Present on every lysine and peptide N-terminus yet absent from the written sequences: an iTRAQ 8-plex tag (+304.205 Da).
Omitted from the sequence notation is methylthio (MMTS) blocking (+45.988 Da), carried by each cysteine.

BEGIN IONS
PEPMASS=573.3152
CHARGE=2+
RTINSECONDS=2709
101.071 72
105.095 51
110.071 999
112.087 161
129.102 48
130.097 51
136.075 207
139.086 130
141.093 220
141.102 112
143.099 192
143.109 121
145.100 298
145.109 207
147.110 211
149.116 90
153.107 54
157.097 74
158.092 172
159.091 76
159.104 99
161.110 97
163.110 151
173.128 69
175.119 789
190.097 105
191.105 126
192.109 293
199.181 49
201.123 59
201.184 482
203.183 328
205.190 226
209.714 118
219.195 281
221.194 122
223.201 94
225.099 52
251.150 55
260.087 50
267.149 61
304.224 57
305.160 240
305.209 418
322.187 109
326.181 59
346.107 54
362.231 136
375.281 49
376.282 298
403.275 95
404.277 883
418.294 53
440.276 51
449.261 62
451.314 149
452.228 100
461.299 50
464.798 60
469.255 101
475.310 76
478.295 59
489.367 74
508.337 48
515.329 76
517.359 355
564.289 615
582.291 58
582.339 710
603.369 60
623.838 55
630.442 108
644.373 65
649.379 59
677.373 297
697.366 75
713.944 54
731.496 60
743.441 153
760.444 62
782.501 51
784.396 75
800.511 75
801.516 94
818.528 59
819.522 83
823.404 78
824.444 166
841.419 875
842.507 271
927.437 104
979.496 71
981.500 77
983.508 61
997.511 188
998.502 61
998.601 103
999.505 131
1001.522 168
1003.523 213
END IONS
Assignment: GSDLFFR
Confidence in the match: high
Molecular formula: C46[13C]7H80N13[15N]O14
Theoretical neutral mass: 1144.6184 Da
Precursor mass error: -2.2 ppm
Share of listed intensity explained: 24%
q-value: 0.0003
Observed mass: 1144.616 Da
Order not shown by the fragments: none
Peaks accounted for:
m/z 112.087: immonium R-NH3
m/z 158.092: y1-NH3
m/z 175.119: y1
m/z 305.160: y2-NH3
m/z 322.187: y2
m/z 362.231: b1
m/z 449.261: b2
m/z 452.228: y3-NH3
m/z 469.255: y3
m/z 564.289: b3
m/z 582.339: y4
m/z 649.379: a4
m/z 677.373: b4
m/z 697.366: y5
m/z 784.396: y6
m/z 824.444: b5
Apparently also in the isolation window: VVEQLVR, charge 2, m/z 573.86; its peaks: y4 515.329, y5 644.373, y6 743.441, b4 760.444

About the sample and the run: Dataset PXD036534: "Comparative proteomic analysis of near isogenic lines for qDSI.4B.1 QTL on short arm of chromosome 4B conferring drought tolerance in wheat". The analysed material came from Triticum aestivum. Sample conditions: strain: near-isogenic line pair qDSI.4B.1-8; material: flag leaf; time: 7 days after anthesis; fraction: 8. The sample was digested using trypsin. The mass spectrometer used for acquisition was Q Exactive HF.